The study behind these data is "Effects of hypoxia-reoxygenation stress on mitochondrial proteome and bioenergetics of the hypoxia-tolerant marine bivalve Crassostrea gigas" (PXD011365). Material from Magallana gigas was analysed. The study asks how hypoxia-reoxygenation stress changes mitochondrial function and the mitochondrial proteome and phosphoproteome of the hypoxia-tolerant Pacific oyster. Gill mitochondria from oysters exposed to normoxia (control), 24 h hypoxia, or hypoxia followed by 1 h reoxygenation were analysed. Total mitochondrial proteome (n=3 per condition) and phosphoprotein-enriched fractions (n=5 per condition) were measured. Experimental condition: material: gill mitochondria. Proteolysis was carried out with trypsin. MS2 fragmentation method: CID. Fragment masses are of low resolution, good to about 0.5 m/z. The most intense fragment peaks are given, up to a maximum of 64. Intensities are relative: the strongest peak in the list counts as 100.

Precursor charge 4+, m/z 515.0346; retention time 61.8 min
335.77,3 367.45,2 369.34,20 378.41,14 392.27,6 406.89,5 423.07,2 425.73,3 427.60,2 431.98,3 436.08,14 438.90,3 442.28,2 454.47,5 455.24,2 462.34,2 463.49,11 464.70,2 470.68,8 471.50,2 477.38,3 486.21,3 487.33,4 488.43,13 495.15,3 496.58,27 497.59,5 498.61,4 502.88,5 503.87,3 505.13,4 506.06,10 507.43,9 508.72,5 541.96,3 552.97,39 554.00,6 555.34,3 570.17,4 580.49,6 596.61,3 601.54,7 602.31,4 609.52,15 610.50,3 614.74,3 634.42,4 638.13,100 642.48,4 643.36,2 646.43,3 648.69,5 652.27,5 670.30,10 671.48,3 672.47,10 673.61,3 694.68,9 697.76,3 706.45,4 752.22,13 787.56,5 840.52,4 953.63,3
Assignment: LKAIEDLGLLEEVPM(ox)DKK
Probability: 0.99
Close rivals: none
Elemental formula: C91H157N21O30S; Calculated mass: 2056.1126 Da; Error: -1.6 ppm; Bonds covered: 7 of 17; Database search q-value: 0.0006; Protein match: Alpha-aminoadipic semialdehyde synthase, mitochondrial (CGI_10022642, K1Q1Q9); Location: 775-792; Taxon: Magallana gigas; Residues the ladder does not order: L1-E5, E11-V13, P14-K18
Peak identities: 463.49 y12^3+ | 496.58 y8^2+ | 552.97 y9^2+ | 555.34 b5 | 609.52 y10^2+ | 634.42 y5 | 638.13 y11^2+ | 670.30 b6 | 671.48 b6 iso1 | 694.68 y12^2+ | 752.22 y13^2+ or b14-18^2+ | 840.52 b8 | 953.63 b9